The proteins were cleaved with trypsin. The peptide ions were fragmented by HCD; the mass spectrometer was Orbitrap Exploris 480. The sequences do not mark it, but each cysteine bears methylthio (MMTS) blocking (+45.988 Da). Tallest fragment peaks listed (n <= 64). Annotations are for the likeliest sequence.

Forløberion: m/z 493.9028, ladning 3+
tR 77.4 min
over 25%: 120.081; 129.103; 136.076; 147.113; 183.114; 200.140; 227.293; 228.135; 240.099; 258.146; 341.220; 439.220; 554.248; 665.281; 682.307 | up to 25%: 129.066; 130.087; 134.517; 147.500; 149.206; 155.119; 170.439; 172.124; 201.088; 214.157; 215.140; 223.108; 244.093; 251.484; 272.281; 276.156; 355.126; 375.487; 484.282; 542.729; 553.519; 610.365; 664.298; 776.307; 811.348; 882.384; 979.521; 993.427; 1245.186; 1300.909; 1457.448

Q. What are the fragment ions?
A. 129.103 [y1-H2O] | 130.087 [y1-NH3] | 136.076 [immonium Y] | 147.113 [y1] | 200.140 [a2] | 201.088 [internal AE] | 228.135 [b2] | 244.093 [internal QD] | 258.146 [y2-H2O] | 276.156 [y2] | 341.220 [b3] | 439.220 [y3] | 554.248 [y4] | 664.298 [y5-H2O] | 665.281 [y5-NH3] | 682.307 [y5] | 811.348 [y6] | 882.384 [y7] | 993.427 [y8-NH3]

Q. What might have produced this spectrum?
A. NLIEQAEQDYEK
Reliability: 0.99